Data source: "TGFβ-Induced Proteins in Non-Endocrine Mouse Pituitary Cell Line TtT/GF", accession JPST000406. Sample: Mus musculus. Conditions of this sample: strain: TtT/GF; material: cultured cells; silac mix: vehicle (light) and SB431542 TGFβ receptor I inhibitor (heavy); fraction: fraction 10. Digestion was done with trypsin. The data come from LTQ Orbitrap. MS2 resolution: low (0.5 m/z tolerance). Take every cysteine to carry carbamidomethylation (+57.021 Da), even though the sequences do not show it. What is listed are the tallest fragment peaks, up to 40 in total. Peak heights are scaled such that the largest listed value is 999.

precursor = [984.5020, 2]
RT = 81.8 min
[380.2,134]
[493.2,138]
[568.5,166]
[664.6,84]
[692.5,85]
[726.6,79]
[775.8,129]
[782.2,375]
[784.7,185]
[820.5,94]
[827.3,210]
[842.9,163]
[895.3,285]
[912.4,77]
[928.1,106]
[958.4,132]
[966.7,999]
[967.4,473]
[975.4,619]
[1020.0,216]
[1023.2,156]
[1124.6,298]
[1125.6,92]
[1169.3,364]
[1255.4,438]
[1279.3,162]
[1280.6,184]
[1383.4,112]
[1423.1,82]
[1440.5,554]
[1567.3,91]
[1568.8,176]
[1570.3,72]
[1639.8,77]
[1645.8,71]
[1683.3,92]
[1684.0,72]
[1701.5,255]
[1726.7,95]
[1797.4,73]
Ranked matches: {"QLSAQGQMTQLCELINK(+6.02)": "99%"}
Calculated mass: 1966.9912 Da; Error: -0.9 ppm; Bond coverage: 13 of 16; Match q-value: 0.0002; Neutral mass: 1966.989 Da
Assignments:
[380.2,134] y3
[493.2,138] y4
[568.5,166] ?
[664.6,84] ?
[692.5,85] y11++
[726.6,79] ?
[775.8,129] y13-H2O++
[782.2,375] y6
[784.7,185] y13++
[820.5,94] y14++
[827.3,210] b8-NH3
[842.9,163] ?
[895.3,285] y7
[912.4,77] ?
[928.1,106] b9-NH3
[958.4,132] ?
[966.7,999] ?
[967.4,473] ?
[975.4,619] prec-H2O++
[1020.0,216] ?
[1023.2,156] y8
[1124.6,298] y9
[1125.6,92] y9 isotope
[1169.3,364] b11-NH3
[1255.4,438] y10
[1279.3,162] ?
[1280.6,184] ?
[1383.4,112] y11
[1423.1,82] ?
[1440.5,554] y12
[1567.3,91] ?
[1568.8,176] y13
[1570.3,72] ?
[1639.8,77] y14
[1645.8,71] ?
[1683.3,92] ?
[1684.0,72] ?
[1701.5,255] b15
[1726.7,95] y15
[1797.4,73] ?